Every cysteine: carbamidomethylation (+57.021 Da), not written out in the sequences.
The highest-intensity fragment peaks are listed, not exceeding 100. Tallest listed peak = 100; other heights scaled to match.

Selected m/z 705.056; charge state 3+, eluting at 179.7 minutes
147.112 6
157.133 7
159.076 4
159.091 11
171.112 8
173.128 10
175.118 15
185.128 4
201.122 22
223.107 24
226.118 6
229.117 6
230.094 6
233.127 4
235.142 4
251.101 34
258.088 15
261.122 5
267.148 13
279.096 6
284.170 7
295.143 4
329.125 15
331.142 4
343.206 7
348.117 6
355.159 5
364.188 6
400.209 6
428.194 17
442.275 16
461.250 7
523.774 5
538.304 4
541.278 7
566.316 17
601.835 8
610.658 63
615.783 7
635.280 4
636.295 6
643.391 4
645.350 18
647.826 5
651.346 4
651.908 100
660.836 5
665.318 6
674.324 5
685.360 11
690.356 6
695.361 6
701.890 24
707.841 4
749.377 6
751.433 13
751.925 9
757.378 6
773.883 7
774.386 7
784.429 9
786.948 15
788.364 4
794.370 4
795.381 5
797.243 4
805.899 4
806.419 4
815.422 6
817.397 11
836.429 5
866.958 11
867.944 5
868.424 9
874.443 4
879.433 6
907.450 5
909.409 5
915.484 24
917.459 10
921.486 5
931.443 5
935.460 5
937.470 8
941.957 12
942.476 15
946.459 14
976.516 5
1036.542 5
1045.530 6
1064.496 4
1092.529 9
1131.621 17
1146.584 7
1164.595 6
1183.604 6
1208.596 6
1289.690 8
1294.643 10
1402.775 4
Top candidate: LGLPCAVISAPLHVQDVPAR 0.99
PTMs: only the fixed ones
Elemental formula: C94H157N27O26S
Residues the ladder does not order: L1-G2, A6-V7, P11-L12, Q15-D16, P18-A19
Assigned peaks: 171.112 b2; 175.118 y1; 329.125 internal PCA; 331.142 internal CAV; 343.206 y3; 428.194 internal GLPC; 442.275 y4; 461.250 y8 2+; 541.278 b5; 566.316 y10 2+; 601.835 y11 2+; 610.658 y17 3+; 645.350 y12 2+; 685.360 y6; 690.356 internal PLHVQD; 701.890 y13 2+; 784.429 y7; 786.948 y15 2+; 866.958 y16 2+; 915.484 y17 2+; 921.486 y8; 1131.621 y10; 1289.690 y12; 1402.775 y13

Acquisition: Digestion was done with trypsin. MS instrument: Q Exactive | fragmentation: HCD.